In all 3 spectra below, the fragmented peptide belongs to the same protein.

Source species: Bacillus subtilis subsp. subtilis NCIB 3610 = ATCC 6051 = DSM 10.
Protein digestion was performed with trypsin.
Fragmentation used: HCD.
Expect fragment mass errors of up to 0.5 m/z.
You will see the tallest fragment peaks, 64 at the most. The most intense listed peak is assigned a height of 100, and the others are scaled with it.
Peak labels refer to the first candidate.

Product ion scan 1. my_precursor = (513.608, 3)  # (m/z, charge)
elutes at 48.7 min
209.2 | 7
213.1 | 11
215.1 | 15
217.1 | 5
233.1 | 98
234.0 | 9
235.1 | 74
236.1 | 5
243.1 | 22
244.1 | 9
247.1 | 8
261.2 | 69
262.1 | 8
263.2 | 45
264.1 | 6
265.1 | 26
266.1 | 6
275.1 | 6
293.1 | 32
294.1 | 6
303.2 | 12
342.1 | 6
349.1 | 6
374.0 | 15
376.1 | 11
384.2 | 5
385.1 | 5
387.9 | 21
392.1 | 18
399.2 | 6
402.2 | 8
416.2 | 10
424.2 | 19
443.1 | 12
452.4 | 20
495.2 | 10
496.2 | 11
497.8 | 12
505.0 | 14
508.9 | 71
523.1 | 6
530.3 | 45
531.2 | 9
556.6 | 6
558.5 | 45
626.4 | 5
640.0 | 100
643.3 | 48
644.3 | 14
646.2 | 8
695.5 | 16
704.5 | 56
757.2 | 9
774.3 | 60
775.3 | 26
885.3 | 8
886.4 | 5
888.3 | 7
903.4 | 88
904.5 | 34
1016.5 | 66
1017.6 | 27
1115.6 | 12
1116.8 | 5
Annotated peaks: {"y2": 303.2, "y3": 416.2, "y4": 530.3, "y5": 643.3, "y6": 774.3, "y6++": 387.9, "y7": 903.4, "y7++": 452.4, "y8": 1016.5, "y8++": 508.9, "y9": 1115.6, "y9++": 558.5, "y10++": 640.0, "y11++": 704.5, "b2": 261.2, "b3": 424.2, "b4": 523.1, "y3-NH3": 399.2, "y5-NH3": 626.4, "y7-H2O": 885.3, "y7-H2O++": 443.1, "y11-H2O++": 695.5, "b2-H2O": 243.1, "b6-H2O++": 374.0, "b8-H2O++": 496.2, "a2": 233.1, "a4": 495.2, "y4 isotope": 531.2, "y5 isotope": 644.3, "y6 isotope": 775.3, "y7-H2O isotope": 886.4, "y7 isotope": 904.5, "y8 isotope": 1017.6, "y9 isotope": 1116.8}
Likeliest peptide: MEYVIEMLNIRK [confident, 99%]

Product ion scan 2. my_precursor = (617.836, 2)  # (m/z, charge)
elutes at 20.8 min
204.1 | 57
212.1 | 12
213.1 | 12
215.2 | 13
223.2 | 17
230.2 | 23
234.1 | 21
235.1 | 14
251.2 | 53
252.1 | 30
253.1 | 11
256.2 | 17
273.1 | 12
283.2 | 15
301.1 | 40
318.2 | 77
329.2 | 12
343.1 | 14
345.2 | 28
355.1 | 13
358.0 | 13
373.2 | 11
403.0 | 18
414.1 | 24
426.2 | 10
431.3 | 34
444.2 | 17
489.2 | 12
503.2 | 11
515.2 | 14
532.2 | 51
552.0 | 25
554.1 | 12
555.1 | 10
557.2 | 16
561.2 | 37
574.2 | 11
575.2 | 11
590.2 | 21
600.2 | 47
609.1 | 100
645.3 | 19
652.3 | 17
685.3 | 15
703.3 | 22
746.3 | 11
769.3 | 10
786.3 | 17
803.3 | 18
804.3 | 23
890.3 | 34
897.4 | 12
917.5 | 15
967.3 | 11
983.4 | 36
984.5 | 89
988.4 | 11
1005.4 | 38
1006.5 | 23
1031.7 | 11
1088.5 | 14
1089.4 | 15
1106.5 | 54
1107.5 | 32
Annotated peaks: {"y2": 204.1, "y3": 318.2, "y4": 431.3, "y5": 532.2, "y6": 645.3, "y7": 746.3, "y8": 803.3, "y9": 890.3, "y10": 1005.4, "y10++": 503.2, "y11": 1106.5, "b2": 230.2, "b3": 345.2, "b5": 489.2, "b6": 590.2, "b7": 703.3, "b8": 804.3, "b9": 917.5, "b11": 1088.5, "y5-NH3": 515.2, "b2-H2O": 212.1, "b7-H2O": 685.3, "b4-H2O or y4-NH3": 414.1, "b8-H2O or y8-NH3": 786.3, "parent-H2O++": 609.1, "y10 isotope": 1006.5, "y11 isotope": 1107.5}
Likeliest peptide: KTDSGTITLNGK [confident, 99%]

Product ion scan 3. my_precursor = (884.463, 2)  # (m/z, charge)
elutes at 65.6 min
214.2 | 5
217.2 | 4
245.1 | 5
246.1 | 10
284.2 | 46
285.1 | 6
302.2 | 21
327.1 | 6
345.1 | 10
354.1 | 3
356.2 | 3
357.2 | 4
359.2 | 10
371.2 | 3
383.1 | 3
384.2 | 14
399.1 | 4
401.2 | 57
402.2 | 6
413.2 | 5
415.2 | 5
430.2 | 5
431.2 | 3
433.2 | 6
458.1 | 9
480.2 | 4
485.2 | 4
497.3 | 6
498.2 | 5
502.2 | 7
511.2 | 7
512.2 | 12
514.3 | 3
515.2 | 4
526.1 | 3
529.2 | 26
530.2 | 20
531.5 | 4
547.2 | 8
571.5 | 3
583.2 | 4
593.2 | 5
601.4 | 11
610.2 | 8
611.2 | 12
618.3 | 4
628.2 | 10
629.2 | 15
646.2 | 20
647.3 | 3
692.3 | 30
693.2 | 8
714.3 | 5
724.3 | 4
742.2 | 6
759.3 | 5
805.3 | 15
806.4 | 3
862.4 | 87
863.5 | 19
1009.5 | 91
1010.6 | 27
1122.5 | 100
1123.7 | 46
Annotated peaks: {"y3": 401.2, "y5": 692.3, "y6": 805.3, "y7": 862.4, "y8": 1009.5, "y9": 1122.5, "y10++": 611.2, "b3": 302.2, "b4": 433.2, "b5": 547.2, "b6": 646.2, "b7": 759.3, "y3-H2O": 383.1, "y3-NH3": 384.2, "y4-H2O": 511.2, "y4-NH3": 512.2, "b3-H2O": 284.2, "b4-H2O": 415.2, "b6-H2O": 628.2, "b6-NH3": 629.2, "a6": 618.3, "y4 or b5-H2O": 529.2, "y3 isotope": 402.2, "b6 isotope": 647.3, "y5 isotope": 693.2, "y6 isotope": 806.4, "y7 isotope": 863.5, "y8 isotope": 1010.6, "y9 isotope": 1123.7}
Likeliest peptide: STLMNVLFGLYQPER [confident, 99%]

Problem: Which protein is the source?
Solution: Guanosine import ATP-binding protein NupO (nupO, O05253).

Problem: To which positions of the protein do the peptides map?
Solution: MEYVIEMLNIRK (1-12), STLMNVLFGLYQPER (44-58), KTDSGTITLNGK (308-319).

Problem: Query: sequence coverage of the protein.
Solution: The coverage comes to 39 of 510 residues, or 8%.